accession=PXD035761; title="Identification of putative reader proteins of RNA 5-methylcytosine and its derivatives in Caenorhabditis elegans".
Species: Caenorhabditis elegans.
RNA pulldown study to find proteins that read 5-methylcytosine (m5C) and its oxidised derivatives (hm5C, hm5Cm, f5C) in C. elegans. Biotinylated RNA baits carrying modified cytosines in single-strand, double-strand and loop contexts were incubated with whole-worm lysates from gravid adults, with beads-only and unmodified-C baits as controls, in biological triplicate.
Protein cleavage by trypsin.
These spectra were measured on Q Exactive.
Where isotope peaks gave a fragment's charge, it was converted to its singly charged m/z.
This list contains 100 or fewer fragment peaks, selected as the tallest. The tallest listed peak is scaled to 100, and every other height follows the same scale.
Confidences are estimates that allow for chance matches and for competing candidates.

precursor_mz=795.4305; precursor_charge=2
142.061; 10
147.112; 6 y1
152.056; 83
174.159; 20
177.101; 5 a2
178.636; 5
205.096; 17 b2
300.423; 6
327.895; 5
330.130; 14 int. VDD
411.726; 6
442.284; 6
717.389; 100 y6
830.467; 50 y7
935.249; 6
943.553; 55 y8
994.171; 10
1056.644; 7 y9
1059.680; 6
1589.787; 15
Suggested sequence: GFVDDIIIPSETRK (0.90)
Modifications: none
Chemical formula: C71H116N18O23
Mass error: +0.2 ppm
Explained intensity: 59%
Taxon: Caenorhabditis elegans
Measured neutral mass: 1588.846 Da
Order taken from the database: G1-F2, V3-D5, P9-R13